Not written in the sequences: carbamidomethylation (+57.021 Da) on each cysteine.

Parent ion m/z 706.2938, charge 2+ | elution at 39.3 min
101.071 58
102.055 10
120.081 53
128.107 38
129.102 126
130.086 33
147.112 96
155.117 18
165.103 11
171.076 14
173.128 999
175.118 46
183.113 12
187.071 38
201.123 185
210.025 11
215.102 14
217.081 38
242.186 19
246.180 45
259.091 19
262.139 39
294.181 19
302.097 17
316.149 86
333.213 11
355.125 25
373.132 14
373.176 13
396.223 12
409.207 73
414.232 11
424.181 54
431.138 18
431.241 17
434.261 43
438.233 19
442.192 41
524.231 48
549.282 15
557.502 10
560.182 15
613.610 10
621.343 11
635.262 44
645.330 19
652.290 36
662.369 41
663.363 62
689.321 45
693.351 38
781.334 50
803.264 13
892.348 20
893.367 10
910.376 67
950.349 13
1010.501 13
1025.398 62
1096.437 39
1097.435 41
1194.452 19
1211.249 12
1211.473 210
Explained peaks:
ion	m/z
y1 +K	147.112
y2 +D	262.139
y3 +F	409.207
y4 +D	524.231
y5 +Q	652.290
y6 +E	781.334
y7 +E	910.376
y8 +D	1025.398
y9 +A	1096.437
y10 +D	1211.473
b2 +TV	201.123
b3 +D	316.149
y1-H2O	129.102
y1-NH3	130.086
y5-NH3	635.262
b2-H2O	183.113
a2	173.128
internal-DA	187.071
internal-VD	215.102
internal-EE	259.091
internal-DAD	302.097
internal-EQD-H2O	355.125
internal-EQD	373.132
internal-DADE	431.138
imm(Q)	101.071
imm(E)	102.055
imm(F)	120.081
y9 isotope	1097.435
Candidate: TVDADEEQDFDK (confidence 0.99)
Mods: none | Calculated monoisotopic mass: 1410.5787 Da | Intensity explained: 75% | Bond coverage: 10 of 11 | Precursor neutral mass: 1410.573 Da | Stretches of unproven order: T1-V2

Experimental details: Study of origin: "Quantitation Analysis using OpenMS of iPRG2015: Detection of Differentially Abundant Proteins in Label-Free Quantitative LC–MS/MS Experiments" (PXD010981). Sample from Saccharomyces cerevisiae. Recorded for this sample: strain: S288c (ATCC 204508); material: tryptic digest of whole cells with spiked-in protein digests; spike-in mixture: sample 1. Protease: trypsin. The mass spectrometer used was Q Exactive, with HCD as the fragmentation method.